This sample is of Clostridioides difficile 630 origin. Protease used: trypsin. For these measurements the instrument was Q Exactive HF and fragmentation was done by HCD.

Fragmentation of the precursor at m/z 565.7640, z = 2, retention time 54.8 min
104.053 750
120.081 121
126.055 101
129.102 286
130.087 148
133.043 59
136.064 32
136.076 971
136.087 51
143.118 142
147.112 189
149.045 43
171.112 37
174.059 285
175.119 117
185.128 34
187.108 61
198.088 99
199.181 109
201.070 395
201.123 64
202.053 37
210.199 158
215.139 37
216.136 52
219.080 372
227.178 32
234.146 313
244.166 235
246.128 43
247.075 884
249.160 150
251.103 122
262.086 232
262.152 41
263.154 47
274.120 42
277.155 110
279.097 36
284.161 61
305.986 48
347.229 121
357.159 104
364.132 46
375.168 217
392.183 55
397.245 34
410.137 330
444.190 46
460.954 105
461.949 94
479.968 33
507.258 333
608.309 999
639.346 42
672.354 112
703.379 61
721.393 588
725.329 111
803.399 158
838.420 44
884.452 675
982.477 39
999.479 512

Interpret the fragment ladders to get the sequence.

The precursor at m/z 565.7640 with charge 2+ has a neutral mass of 1129.513 Da.

y ladder from the C-terminus, baseline water + proton = 19.018:
y1 147.112: +128.094 = K
y2 234.146: +87.034 = S
y3 347.229: +113.083 = L/I
y4 507.258: +160.029 = C(+57.02)
y5 608.309: +101.051 = T
y6 721.393: +113.084 = L/I
y7 884.452: +163.059 = Y
y8 999.479: +115.027 = D
Subtract the last y ion from the whole peptide (MH+): 131.04 = M

b ladder, read from the N-terminal end, beginning with a proton (1.007):
b2 247.075: +246.068 = possibly D + M (order not shown)
b3 410.137: +163.062 = Y

Assigned peptide MDYLTC(cam)ISK, theoretical mass 1129.515 Da. Caveat: nothing in these steps tells L from I.

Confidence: high, 99%
Labelled peaks:
ion	m/z
y1	147.112
y2	234.146
y3	347.229
y4	507.258
y5	608.309
y6	721.393
y7	884.452
y8	999.479
b2	247.075
b3	410.137
y1-H2O	129.102
y1-NH3	130.087
y2-H2O	216.136
y6-H2O	703.379
a2	219.080
int. IS	201.123
int. LT	215.139
int. C(cam)I-CO	246.128
int. YL-CO	249.160
int. DY-CO	251.103
int. TC(cam)	262.086
int. C(cam)I	274.120
int. YL	277.155
int. DY	279.097
int. LTC(cam)-H2O	357.159
int. LTC(cam)	375.168
int. DYL	392.183
immonium M	104.053
immonium C(cam)	133.043
immonium Y	136.076